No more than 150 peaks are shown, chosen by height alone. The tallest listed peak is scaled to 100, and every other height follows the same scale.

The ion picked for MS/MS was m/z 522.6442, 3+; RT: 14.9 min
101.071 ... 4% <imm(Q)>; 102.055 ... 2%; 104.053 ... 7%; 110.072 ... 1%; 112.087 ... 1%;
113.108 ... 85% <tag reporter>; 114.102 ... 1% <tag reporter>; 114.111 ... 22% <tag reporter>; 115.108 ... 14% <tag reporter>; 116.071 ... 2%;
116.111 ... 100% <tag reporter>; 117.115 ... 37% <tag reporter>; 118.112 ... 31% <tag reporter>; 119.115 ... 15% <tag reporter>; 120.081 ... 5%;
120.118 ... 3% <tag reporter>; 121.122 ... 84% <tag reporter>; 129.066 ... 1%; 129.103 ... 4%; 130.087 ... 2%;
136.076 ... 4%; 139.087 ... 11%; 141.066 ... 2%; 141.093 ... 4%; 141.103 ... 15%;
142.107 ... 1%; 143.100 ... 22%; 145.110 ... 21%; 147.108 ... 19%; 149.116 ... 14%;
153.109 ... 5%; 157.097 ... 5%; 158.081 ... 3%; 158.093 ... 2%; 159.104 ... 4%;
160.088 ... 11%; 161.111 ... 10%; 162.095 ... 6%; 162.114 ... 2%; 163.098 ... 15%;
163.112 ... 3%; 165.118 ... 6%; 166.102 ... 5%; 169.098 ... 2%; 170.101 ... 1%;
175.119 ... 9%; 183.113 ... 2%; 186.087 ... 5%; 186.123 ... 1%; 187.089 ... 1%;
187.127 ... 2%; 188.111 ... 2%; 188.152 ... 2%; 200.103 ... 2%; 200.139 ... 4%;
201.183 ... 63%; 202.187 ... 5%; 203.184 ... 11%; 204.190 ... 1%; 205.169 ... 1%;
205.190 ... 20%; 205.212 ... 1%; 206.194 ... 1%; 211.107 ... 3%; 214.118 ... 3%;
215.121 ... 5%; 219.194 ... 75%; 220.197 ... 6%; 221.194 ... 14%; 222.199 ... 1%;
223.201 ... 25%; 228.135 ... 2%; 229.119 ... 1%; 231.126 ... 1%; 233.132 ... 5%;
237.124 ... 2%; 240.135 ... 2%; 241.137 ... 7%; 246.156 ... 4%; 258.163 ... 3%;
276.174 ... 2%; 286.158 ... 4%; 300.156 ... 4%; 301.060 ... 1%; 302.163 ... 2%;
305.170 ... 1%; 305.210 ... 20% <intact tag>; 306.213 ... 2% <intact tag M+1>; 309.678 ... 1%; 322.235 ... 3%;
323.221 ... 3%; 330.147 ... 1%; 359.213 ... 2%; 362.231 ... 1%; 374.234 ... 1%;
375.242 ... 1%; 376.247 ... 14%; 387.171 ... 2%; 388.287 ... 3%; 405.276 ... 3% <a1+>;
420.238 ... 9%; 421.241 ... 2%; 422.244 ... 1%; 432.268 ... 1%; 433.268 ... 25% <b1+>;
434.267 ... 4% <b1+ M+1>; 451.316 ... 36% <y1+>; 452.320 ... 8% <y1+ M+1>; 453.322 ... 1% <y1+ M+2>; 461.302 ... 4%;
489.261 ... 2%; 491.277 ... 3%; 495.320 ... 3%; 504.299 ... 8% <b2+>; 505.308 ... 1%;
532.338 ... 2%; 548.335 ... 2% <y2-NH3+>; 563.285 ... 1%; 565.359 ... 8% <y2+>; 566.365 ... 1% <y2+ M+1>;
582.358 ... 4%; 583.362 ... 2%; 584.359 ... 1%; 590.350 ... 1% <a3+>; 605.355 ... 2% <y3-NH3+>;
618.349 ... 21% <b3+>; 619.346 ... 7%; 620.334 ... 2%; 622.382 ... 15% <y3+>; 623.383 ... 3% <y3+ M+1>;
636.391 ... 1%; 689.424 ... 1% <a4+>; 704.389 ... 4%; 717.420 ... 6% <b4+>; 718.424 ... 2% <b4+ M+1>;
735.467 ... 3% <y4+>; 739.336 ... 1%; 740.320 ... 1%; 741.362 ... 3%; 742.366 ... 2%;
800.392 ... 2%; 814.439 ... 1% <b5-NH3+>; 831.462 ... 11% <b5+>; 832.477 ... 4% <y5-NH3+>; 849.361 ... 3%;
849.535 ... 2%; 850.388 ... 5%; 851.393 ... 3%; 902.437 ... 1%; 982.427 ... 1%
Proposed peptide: [iTRAQ8plex]-QANVNLGNK[iTRAQ8plex]
Probability: 99%
Share of listed intensity explained: 48%
Backbone bonds with an ion: 8 of 8
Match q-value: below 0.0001
Organism: Acanthochromis polyacanthus
Precursor neutral mass: 1564.911 Da

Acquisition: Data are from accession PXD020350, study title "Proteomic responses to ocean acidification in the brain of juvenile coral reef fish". The origin of the sample is Acanthochromis polyacanthus. Conditions of this sample: material: whole brain; time: juvenile, 5 weeks old; extract: protein, tryptic peptides, SCX fractionated; mixed channels: control and elevated CO2 (short-term, long-term, inter-generational) for sensitive and tolerant parental phenotypes. Peptides were produced with trypsin as the protease. Instrument of acquisition: Q Exactive HF.